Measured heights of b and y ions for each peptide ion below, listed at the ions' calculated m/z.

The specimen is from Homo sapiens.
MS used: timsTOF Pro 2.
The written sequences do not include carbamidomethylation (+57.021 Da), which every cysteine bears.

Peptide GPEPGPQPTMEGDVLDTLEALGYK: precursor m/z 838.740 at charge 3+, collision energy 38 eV
480.2816	100 y4
551.3188	75 y5
663.3097	61 b7
680.3614	53 y6
793.4454	56 y7
894.4931	49 y8
926.4559	79 y17++
1009.5201	54 y9
1122.6041	67 y10
1221.6725	14 y11
1293.5416	32 b13
1392.6100	46 b14

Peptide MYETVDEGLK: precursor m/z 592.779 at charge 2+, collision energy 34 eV
295.1111	75 b2
317.2183	57 y3
424.1537	62 b3
446.2609	59 y4
525.2014	19 b4
561.2878	55 y5
624.2698	59 b5
660.3563	77 y6
761.4039	94 y7
890.4465	100 y8
1053.5099	32 y9

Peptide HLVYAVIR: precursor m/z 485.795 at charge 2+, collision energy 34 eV
251.1503	77 b2
288.2030	33 y2
350.2187	30 b3
387.2714	37 y3
458.3085	36 y4
584.3191	52 b5
621.3719	50 y5
683.3875	33 b6
720.4403	100 y6
833.5244	62 y7

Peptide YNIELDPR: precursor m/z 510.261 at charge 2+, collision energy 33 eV
272.1717	100 y2
278.1135	25 b2
500.2827	30 y4
629.3253	12 y5
742.4094	32 y6
856.4523	25 y7

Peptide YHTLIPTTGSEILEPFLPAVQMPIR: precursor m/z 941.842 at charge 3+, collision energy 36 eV
385.2558	45 y3
402.1772	37 b3
456.2602	53 y8++
512.8022	36 y9++
600.7984	39 b11++
628.3453	55 b5
634.8629	100 y11++
644.3549	46 y5
657.3405	70 b12++
699.3841	50 y12++
743.4233	9 y6
778.4037	26 b14++
814.4604	18 y7
826.4457	33 b7
826.9302	69 b15++
911.5131	51 y8
957.0064	51 b17++
1024.5972	29 y9
1071.5470	28 b10
1090.5856	21 b20++
1098.5903	26 y20++
1155.1323	48 y21++
1200.5895	19 b11
1220.1350	28 b22++
1268.6615	45 b23++
1268.7184	25 y11
1313.6736	68 b12
1397.7610	14 y12
1426.7577	26 b13
1555.8003	50 b14

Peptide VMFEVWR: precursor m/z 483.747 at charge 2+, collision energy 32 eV
361.1983	21 y2
460.2667	24 y3
507.2272	19 b4
589.3093	45 y4
736.3777	100 y5
867.4182	31 y6

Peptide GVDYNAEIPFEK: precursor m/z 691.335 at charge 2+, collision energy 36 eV
272.1241	10 b3
276.1554	18 y2
423.2238	14 y3
435.1874	7 b4
520.2766	100 y4
549.2303	13 b5
620.2675	6 b6
633.3607	20 y5
749.3101	10 b7
762.4033	11 y6
833.4404	13 y7
862.3941	3 b8
947.4833	28 y8
959.4469	4 b9
1110.5466	1 y9
1225.5735	10 y10
1235.5579	6 b11

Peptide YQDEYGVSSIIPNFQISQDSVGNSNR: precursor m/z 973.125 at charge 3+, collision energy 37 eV
292.1292	16 b2
376.1939	32 y3
407.1561	18 b3
490.2368	29 y4
547.2583	49 y5
588.7838	28 y11++
646.3267	44 y6
652.8131	32 y12++
699.2620	12 b5
726.3473	27 y13++
733.3588	28 y7
831.8951	100 y15++
848.3857	33 y8
855.3519	21 b7
888.4372	49 y16++
942.3840	13 b8
976.4443	28 y9
988.4952	11 y18++
1029.4160	13 b9
1032.0112	20 y19++
1063.4763	24 y10
1081.5454	11 y20++
1110.0562	33 y21++
1142.5000	37 b10
1176.5603	29 y11
1191.5879	49 y22++
1255.5841	51 b11
1304.6189	6 y12
1662.7831	11 y15

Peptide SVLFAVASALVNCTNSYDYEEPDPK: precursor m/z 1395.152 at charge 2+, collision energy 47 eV
456.2453	45 y4
518.2973	31 b5
617.3657	57 b6
688.4028	61 b7
714.3304	38 y6
775.4349	53 b8
846.4720	100 b9
877.3938	11 y7
1058.6245	83 b11
1172.6674	39 b12

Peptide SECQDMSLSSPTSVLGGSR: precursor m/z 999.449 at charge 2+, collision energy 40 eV
376.1939	59 y4
489.2780	100 y5
838.2706	56 b7
873.4789	56 y9
951.3546	76 b8
960.5109	59 y10
1038.3867	51 b9
1160.6270	24 y12
1247.6591	68 y13

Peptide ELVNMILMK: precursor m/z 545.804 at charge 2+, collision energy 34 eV
391.2374	96 y3
504.3214	100 y4
635.3619	47 y5
749.4048	75 y6
813.4539	62 b7
848.4733	43 y7

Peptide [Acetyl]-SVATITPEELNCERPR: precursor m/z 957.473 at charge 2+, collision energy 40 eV
300.1554	93 b3
401.2031	44 b4
514.2872	76 b5
615.3348	100 b6
1197.5997	94 b11
1299.6110	93 y10
1400.6587	62 y11